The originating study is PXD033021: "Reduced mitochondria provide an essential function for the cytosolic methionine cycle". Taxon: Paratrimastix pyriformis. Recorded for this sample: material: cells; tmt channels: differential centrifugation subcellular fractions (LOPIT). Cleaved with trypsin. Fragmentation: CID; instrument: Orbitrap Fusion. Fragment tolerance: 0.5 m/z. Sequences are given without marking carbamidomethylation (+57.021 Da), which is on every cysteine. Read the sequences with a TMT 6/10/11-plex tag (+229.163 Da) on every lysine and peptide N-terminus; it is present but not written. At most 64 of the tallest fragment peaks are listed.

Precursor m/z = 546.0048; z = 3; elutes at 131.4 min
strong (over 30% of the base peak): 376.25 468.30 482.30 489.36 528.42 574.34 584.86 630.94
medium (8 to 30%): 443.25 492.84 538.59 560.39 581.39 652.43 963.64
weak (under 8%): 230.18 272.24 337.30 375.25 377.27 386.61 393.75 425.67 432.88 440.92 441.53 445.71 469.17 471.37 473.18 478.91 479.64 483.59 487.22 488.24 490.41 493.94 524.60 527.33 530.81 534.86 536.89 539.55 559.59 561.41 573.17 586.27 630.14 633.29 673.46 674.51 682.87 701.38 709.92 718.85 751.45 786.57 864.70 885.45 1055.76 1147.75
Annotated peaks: {"y2 +PR": 272.24, "y4 +PV": 468.30, "y5 +L": 581.39, "y6 +A": 652.43, "y7 +V": 751.45, "y7++": 376.25, "b4": 586.27, "b6 +AE": 786.57, "b7 +V": 885.45, "b7++": 443.25, "b8++ +V": 492.84, "b9++ +A": 528.42, "b10++ +L": 584.86, "b12++ +PV": 682.87, "y4 M+1": 469.17}
Match: SGIVAEVVALPVPR (0.99)
Calculated monoisotopic mass: 1634.9922 Da; Precursor error: +0.2 ppm; Cleavages seen: 7 of 13; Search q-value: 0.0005; Species: Paratrimastix pyriformis; Measured neutral mass: 1634.993 Da; Stretches of unproven order: S1-V4, A5-E6, P11-V12, P13-R14